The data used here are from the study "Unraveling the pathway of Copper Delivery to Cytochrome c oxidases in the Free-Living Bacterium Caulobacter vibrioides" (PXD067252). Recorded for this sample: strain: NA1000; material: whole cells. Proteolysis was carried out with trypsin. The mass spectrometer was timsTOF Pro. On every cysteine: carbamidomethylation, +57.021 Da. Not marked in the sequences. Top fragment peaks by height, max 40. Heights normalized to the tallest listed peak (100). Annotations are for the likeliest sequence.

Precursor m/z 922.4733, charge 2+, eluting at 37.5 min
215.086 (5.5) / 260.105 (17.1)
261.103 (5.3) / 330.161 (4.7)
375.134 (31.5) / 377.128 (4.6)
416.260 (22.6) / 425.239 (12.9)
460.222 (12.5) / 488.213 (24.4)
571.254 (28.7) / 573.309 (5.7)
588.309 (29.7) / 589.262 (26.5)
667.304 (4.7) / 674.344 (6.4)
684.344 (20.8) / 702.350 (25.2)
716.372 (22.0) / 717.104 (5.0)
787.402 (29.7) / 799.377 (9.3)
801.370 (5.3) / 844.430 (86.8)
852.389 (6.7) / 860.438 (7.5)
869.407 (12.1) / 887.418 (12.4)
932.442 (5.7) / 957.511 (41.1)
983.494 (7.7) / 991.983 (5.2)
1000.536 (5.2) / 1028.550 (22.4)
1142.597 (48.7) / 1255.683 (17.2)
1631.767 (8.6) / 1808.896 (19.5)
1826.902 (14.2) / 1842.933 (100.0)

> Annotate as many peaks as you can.
y4 (416.260), y6 +GD (588.309), y7 +Q (716.372), y8 +A (787.402), y9 +G (844.430), y10 +I (957.511), y11 +A (1028.550), y12 +N (1142.597), y13 +I (1255.683), b2 +MQ (260.105), b3 +D (375.134), b4 +L (488.213), b5 +T (589.262), b6 +I (702.350), b8 +NA (887.418), b5-18 (571.254), b6-18 (684.344), b7-17 (799.377), b8-18 (869.407), b9-17 (983.494), a4 (460.222)

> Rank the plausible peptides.
MQDLTINAIGAQGDGLAR
Est. probability: 0.99